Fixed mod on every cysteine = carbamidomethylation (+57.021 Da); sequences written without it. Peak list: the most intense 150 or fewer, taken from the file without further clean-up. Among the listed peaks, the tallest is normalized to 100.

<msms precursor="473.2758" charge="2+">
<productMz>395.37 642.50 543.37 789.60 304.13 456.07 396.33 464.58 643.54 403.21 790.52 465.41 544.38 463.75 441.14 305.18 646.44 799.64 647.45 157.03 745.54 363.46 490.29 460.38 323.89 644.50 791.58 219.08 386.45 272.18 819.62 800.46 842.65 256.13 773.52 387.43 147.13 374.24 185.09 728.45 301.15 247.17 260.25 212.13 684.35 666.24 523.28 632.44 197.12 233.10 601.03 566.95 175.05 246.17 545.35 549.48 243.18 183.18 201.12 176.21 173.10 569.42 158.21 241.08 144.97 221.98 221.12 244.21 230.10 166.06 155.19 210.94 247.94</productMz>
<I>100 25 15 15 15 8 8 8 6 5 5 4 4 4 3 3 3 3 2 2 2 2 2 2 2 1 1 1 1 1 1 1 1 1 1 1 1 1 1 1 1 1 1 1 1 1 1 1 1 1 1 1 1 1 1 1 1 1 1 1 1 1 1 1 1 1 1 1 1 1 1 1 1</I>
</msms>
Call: GVM(+15.99)VSPVLK - almost certain, 98%
Theoretical neutral mass: 944.5365 Da | Share of listed intensity explained: 74% | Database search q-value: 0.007 | Neutral mass: 944.537 Da | Stretches of unproven order: G1-V2, P6-L8
Fragment ions:
y_7++: 395.37
y_6: 642.50
y_5: 543.37
y_7: 789.60
b_3: 304.13
y_4: 456.07
y_6 isotope: 643.54
b_4: 403.21
y_7 isotope: 790.52
y_5 isotope: 544.38
b_8: 799.64
b_2: 157.03
b_8 isotope: 800.46

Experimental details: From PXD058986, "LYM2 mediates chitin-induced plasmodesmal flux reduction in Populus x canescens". The sample analysed here came from Populus tremula x Populus alba. Experimental condition: strain: INRA 717-1B4; material: leaf; extract: chitin bead affinity pull-down, SDS-PAGE gel slice in-gel tryptic digest. Digestion enzyme: trypsin. Source instrument: LTQ Orbitrap Velos. Low-resolution MS/MS; allow 0.5 m/z on fragment masses.